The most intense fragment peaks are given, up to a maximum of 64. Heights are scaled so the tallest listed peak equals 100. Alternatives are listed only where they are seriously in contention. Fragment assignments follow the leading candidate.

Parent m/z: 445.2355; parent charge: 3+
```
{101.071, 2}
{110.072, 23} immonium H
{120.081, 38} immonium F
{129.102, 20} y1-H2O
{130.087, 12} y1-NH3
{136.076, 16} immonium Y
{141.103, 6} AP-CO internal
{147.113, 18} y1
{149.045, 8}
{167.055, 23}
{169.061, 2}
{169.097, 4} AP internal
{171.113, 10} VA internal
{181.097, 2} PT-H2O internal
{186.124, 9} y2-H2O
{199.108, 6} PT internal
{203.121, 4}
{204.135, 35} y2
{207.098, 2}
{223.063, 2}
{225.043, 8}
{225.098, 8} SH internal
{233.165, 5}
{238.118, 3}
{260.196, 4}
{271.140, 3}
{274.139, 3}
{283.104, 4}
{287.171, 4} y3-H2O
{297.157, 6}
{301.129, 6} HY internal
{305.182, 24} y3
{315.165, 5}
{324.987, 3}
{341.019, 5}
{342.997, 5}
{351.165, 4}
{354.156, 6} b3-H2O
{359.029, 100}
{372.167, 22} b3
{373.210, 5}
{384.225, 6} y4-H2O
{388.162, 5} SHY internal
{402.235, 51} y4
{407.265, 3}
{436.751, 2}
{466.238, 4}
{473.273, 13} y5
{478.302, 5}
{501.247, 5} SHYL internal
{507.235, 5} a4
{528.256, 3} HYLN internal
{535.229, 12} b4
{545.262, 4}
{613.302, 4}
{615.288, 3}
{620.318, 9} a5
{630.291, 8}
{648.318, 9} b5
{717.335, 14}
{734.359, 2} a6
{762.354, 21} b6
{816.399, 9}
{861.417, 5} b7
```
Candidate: FSHYLNVAPTGK [very high]
Modifications: none; Formula: C62H92N16O17; Calculated monoisotopic mass: 1332.6826 Da; Share of listed intensity explained: 61%; Bond coverage: 9 of 11; From protein: Modulator of DNA gyrase (TPE_2008, S5ZPD5); Measured neutral mass: 1332.685 Da; Residues the ladder does not order: F1-H3

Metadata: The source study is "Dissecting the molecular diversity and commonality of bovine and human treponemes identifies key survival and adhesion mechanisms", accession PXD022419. Sample conditions: organism: Treponema pedis; material: cell pellet. The protease used was trypsin. The instrument was Q Exactive.